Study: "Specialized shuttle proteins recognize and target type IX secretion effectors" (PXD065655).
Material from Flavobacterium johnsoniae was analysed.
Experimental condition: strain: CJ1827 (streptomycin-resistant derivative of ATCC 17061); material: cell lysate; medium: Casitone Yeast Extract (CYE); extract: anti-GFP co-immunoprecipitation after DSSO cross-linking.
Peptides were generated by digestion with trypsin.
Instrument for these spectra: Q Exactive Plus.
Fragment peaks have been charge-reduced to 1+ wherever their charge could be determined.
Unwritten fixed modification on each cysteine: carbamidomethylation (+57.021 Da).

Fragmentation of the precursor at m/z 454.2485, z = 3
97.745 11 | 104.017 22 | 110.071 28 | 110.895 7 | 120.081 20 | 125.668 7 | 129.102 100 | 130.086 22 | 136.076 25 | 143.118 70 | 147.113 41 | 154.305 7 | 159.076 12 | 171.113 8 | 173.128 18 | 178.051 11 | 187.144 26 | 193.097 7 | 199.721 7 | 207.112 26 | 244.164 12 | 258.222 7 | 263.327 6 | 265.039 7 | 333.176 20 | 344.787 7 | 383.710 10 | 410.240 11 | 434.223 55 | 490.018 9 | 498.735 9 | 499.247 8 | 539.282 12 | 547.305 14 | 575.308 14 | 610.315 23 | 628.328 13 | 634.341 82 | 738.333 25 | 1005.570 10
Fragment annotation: y1-H2O 129.102, y1-NH3 130.086, y1 147.113, y3 333.176, b4-H2O 410.240, y4 434.223, b5-H2O 539.282, y5 547.305, b6-H2O 610.315, b6 628.328, y6 634.341
Best hit: EAKVEAVSLTGEK (firm, 99%)
Chemical formula: C58H101N15O22
Calculated mass: 1359.7246 Da
Mass error: -0.7 ppm
From protein: DUF4861 domain-containing protein (Fjoh_3122, A5FF84)
Taxon: Flavobacterium johnsoniae
Measured neutral mass: 1359.724 Da